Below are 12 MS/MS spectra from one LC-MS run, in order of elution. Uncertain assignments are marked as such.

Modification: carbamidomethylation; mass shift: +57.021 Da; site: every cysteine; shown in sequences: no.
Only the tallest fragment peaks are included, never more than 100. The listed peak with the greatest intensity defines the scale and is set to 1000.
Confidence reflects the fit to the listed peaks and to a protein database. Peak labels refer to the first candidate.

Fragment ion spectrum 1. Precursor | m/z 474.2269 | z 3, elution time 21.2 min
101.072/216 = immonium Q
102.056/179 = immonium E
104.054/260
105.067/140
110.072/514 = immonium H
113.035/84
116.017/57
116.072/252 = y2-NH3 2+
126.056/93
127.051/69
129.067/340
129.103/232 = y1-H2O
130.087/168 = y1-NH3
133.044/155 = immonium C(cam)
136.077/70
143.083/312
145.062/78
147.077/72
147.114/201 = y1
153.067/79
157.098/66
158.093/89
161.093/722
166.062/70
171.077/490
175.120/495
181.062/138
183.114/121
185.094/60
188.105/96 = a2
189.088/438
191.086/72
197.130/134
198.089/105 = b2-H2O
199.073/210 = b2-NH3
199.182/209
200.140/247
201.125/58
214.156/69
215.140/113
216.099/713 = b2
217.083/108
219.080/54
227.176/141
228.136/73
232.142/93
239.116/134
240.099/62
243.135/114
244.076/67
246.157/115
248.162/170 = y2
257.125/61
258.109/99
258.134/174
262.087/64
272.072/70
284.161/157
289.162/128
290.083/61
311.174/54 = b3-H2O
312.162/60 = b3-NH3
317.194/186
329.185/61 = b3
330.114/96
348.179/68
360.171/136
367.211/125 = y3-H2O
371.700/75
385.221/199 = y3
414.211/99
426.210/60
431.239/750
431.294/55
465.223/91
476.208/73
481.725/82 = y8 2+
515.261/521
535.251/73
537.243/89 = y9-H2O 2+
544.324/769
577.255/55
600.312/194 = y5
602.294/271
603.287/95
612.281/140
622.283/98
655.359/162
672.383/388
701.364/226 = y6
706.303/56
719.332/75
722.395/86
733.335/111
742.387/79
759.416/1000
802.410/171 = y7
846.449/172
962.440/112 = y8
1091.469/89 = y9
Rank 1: TNIECTTSQHTK with an M+1 precursor 0.99

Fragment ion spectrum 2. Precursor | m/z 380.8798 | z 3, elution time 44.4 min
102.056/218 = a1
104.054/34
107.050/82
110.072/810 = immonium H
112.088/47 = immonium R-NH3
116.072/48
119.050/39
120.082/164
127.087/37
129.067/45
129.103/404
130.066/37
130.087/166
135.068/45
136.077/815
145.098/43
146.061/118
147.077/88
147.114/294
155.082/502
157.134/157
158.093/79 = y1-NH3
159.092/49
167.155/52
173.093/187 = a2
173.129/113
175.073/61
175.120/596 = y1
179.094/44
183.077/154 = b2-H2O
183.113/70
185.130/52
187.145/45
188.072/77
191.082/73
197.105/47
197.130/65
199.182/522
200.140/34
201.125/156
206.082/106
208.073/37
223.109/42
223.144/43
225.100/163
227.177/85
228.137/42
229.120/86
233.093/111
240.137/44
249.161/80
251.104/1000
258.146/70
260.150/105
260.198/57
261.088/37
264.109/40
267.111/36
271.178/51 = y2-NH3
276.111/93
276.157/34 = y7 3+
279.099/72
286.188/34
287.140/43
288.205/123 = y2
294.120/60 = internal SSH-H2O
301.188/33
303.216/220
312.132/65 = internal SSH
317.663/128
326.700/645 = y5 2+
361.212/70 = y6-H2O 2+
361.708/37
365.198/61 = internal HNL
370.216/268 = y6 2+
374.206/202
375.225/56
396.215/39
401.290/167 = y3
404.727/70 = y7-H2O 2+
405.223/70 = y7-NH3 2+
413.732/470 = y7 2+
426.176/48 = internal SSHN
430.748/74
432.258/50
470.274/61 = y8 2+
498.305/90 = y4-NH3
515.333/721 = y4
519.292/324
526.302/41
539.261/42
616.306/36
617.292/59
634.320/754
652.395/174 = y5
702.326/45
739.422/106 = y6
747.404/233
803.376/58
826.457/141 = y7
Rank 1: EALSSHNLLR with an M+1 precursor 0.99

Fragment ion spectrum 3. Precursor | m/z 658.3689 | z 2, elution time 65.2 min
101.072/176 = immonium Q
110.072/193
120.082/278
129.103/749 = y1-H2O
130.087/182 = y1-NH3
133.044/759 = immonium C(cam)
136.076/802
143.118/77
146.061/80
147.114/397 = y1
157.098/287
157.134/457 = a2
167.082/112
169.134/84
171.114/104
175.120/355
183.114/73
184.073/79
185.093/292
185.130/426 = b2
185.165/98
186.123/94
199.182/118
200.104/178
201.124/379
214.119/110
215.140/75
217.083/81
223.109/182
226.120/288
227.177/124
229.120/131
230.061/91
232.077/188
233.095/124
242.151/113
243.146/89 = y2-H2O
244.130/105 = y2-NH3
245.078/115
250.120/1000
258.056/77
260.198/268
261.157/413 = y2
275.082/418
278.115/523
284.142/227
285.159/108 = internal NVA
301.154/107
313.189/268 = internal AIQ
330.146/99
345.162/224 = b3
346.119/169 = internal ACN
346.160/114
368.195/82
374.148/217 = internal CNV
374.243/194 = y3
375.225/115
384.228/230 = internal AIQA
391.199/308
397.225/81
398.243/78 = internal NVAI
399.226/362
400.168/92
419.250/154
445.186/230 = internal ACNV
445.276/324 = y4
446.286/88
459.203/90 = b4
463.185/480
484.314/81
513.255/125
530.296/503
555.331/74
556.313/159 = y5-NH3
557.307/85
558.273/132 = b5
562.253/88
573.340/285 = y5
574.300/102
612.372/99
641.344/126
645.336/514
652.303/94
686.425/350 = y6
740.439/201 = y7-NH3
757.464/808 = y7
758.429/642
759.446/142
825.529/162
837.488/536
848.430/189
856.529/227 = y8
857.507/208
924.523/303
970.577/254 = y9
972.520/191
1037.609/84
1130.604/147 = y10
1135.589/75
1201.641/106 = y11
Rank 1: IACNVAIQALNK with an M+1 precursor 0.99

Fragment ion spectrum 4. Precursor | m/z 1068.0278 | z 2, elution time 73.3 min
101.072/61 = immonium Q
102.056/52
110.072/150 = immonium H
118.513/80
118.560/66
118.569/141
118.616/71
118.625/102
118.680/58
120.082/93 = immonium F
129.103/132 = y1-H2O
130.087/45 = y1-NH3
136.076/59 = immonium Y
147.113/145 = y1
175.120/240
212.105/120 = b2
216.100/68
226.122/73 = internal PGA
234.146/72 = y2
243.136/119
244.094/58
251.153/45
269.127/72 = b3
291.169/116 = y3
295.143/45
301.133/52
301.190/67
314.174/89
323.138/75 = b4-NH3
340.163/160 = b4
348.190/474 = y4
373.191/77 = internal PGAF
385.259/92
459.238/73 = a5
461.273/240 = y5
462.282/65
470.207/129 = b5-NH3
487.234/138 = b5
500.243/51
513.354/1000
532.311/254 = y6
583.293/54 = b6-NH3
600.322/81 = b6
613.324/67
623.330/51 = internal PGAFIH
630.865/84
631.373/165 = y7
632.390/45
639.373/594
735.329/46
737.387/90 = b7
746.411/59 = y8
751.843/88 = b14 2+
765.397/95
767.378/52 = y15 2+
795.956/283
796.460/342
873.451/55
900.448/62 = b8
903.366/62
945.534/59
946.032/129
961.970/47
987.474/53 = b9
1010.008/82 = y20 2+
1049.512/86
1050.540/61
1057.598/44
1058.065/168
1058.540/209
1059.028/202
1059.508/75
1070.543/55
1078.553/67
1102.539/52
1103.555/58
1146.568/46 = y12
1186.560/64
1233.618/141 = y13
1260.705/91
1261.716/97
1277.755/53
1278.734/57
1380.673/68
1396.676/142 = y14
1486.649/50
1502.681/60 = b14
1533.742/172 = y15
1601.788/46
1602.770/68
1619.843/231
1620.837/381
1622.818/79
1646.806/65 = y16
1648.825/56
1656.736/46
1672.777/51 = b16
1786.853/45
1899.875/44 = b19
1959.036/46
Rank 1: NPGAFIHYSNSAQDVAIGGSK with an M+2 precursor 0.99

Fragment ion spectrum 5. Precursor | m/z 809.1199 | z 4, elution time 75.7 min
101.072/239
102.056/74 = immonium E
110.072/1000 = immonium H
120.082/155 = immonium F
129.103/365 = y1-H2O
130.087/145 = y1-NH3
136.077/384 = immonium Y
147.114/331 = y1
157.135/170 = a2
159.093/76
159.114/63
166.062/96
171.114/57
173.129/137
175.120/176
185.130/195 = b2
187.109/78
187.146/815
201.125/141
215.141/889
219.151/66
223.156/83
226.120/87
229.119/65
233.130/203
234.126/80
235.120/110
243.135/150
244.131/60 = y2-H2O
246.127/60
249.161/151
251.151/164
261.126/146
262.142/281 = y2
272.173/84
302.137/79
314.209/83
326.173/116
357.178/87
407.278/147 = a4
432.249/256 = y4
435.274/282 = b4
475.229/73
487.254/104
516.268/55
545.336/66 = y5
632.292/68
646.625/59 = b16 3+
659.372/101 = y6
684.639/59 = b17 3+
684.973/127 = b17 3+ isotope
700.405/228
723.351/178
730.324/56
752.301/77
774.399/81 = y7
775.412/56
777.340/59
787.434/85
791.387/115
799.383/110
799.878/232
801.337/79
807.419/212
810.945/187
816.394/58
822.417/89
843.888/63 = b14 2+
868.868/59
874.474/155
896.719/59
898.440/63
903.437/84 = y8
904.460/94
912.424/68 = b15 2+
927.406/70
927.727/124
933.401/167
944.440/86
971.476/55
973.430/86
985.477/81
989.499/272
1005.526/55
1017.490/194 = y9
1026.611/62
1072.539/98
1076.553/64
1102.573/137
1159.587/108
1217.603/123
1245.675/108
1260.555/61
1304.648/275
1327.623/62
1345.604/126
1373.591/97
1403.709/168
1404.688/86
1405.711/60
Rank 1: ALIHPYFNDNDDRDHNNYNEDNIGIDK with an M+2 precursor 0.90

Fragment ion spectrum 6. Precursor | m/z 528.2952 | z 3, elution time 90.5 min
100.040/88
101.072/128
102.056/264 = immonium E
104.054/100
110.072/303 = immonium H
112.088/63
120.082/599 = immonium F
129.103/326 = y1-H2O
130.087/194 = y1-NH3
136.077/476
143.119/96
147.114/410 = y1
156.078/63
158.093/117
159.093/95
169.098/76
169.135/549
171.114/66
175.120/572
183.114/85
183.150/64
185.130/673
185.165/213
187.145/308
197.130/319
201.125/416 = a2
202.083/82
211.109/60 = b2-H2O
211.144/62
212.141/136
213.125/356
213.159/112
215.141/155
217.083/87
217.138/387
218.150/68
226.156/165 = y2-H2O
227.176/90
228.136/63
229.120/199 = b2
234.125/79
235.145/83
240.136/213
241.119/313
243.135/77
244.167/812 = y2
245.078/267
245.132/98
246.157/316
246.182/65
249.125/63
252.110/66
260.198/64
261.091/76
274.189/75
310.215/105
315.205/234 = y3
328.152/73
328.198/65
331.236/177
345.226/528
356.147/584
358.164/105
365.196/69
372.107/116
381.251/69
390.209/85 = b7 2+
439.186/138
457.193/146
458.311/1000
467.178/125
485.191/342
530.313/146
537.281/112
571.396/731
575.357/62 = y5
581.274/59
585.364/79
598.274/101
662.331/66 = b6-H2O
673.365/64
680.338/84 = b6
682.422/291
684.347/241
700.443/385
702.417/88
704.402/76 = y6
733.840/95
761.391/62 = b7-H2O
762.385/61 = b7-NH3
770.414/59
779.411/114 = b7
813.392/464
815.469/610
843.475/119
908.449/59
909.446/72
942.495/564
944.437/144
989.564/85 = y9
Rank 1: VELNHSVVEFIAPK with an M+1 precursor 0.99

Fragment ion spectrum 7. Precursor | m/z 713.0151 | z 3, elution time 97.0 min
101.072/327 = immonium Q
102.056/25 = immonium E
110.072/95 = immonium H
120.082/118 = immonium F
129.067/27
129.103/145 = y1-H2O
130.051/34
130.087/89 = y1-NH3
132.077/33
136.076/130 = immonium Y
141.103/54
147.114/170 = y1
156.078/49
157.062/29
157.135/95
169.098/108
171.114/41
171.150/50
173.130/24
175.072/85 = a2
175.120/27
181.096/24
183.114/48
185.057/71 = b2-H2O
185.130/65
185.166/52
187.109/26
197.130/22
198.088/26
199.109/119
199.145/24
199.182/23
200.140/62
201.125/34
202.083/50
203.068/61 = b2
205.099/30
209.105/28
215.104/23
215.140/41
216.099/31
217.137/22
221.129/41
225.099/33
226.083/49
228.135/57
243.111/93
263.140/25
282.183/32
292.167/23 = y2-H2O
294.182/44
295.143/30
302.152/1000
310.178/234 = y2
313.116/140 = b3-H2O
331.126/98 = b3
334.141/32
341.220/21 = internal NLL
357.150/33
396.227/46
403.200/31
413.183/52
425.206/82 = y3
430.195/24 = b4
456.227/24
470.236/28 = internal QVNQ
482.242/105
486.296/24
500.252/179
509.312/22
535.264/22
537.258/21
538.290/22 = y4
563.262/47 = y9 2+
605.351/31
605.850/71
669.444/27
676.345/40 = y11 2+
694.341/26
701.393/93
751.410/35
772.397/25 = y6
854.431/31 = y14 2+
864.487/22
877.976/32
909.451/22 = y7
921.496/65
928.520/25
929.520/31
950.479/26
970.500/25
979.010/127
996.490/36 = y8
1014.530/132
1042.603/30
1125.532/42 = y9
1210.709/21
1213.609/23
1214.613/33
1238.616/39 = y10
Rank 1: DSQVNQNLLESHSFIN(deam)YK 0.99

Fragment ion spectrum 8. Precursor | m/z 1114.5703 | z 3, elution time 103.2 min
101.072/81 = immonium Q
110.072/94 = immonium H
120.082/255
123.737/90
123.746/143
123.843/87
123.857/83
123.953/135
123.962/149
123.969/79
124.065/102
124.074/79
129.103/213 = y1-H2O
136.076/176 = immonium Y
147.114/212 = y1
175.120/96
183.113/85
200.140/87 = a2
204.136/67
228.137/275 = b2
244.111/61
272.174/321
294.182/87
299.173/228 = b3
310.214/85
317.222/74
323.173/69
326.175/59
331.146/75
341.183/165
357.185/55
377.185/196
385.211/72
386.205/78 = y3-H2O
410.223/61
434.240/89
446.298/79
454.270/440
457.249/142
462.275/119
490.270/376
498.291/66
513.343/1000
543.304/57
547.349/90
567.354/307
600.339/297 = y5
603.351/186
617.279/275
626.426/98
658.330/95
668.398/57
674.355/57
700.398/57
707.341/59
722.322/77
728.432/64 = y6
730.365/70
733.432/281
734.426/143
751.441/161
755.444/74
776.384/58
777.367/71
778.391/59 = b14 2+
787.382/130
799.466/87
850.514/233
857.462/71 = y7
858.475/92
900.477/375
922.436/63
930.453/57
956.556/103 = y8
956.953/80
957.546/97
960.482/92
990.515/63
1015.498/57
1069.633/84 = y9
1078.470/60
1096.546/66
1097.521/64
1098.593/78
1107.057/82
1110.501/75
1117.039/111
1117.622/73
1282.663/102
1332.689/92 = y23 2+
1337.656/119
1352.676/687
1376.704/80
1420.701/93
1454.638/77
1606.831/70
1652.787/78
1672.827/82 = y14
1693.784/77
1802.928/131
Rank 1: INAYQSTPSHIELTLTEEDEIVEKPVEQK with an M+1 precursor 0.90

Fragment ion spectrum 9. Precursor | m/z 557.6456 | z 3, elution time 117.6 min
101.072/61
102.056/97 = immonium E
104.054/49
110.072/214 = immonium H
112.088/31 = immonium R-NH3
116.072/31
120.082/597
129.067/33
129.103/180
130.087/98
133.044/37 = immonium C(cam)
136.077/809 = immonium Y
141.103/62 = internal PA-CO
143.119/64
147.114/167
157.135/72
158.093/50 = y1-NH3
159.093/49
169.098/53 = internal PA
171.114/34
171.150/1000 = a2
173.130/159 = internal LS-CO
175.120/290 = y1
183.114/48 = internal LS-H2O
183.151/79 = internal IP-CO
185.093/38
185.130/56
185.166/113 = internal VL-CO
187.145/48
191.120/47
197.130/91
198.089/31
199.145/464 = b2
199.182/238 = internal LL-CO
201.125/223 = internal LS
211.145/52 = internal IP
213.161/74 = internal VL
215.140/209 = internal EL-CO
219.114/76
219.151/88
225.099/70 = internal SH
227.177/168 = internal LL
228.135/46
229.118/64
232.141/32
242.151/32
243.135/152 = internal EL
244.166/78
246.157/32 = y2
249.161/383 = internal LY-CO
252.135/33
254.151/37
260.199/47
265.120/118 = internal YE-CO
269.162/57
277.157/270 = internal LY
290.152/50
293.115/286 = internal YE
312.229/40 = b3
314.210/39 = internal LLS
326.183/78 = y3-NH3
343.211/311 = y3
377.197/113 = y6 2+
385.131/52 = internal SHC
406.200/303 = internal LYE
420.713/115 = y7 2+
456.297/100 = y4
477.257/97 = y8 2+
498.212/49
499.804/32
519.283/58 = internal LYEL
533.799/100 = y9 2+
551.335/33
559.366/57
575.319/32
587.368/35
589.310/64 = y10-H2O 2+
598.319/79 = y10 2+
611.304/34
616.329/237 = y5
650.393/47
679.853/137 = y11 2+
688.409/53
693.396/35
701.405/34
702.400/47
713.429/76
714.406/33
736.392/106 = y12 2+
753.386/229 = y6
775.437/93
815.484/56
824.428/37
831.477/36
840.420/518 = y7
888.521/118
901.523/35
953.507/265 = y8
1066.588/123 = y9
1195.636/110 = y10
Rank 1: VVLYELLSHCIPAR with an M+1 precursor 0.99

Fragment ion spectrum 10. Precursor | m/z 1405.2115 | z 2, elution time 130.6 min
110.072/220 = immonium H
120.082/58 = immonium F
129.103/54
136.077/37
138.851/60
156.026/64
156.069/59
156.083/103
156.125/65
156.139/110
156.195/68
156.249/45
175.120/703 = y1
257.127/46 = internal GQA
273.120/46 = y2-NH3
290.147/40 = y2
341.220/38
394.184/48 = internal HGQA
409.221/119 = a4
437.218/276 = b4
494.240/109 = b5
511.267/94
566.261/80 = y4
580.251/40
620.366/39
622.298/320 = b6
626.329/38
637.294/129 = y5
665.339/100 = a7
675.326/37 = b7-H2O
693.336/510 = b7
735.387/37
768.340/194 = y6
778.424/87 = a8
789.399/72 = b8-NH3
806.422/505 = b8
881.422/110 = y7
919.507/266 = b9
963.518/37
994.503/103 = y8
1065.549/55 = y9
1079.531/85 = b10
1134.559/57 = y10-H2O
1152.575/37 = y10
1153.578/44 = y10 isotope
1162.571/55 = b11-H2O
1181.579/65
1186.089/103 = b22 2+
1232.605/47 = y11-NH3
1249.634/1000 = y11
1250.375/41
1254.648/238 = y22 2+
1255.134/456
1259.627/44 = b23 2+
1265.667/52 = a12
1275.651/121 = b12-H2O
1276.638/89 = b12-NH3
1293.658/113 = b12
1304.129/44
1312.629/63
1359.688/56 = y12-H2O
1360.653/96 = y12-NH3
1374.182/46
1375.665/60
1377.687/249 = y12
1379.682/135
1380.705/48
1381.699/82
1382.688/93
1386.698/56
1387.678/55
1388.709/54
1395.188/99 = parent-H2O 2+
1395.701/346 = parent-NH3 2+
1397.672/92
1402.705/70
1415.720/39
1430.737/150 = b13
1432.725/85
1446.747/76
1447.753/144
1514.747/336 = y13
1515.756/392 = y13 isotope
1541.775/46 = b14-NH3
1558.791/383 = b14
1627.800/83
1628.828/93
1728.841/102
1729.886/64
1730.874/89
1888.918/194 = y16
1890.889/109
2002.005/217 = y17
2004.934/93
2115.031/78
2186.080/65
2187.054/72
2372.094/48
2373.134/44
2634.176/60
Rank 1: LADHGQAILCTIHQPSALIMAEFDR with an M+2 precursor 0.99

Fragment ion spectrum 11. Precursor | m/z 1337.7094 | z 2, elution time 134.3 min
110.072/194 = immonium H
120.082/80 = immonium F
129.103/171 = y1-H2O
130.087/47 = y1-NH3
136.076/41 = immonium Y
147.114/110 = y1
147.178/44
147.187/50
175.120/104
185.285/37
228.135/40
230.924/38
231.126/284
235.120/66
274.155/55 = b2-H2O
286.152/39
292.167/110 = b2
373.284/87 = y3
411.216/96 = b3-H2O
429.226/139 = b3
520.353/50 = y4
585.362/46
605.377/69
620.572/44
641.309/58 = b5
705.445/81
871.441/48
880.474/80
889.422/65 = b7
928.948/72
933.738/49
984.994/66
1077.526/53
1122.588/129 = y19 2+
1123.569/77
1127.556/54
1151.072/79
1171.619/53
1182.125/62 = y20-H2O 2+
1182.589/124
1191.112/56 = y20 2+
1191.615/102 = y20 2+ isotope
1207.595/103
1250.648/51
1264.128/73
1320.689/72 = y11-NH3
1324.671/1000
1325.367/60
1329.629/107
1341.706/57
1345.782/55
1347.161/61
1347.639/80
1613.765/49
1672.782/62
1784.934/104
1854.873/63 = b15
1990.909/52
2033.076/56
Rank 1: YKHPDFTPIHVNEFEIGQFLLK with an M+2 precursor 0.80; or YKHPDFTPIHVN(deam)EFEIGQFLLK with an M+1 precursor 0.10
Deamidation and a 13C precursor both add about 1 Da.

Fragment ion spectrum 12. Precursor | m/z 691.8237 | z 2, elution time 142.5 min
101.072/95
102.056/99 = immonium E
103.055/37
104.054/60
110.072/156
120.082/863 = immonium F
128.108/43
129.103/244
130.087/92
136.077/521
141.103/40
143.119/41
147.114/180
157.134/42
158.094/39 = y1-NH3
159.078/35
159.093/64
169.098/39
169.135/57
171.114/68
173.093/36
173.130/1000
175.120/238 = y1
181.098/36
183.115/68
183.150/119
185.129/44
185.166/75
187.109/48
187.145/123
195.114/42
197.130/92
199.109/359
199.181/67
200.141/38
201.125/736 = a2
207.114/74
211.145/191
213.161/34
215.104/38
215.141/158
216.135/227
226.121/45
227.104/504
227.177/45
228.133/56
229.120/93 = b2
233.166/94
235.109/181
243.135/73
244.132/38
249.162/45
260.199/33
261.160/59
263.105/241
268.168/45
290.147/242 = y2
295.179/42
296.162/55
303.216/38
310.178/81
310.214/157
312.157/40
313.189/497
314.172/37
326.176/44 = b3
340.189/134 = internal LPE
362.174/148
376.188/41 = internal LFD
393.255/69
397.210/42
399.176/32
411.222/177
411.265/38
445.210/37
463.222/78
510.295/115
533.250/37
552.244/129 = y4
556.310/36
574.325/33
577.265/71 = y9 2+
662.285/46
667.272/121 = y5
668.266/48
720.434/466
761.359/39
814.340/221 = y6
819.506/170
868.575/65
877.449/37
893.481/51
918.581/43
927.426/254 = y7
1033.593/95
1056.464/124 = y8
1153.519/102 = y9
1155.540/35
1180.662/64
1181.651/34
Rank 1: DLPELFDFDDR with an M+1 precursor 0.99

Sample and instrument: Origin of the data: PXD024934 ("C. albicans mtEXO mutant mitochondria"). This sample is of Candida albicans origin. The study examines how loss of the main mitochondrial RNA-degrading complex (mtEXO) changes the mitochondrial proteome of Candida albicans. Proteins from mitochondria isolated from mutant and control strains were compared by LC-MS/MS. The sample: material: isolated mitochondria; extract: FASP trypsin digest. Protease: trypsin. The measurements used LTQ Orbitrap Elite as the mass spectrometer and HCD for fragmentation.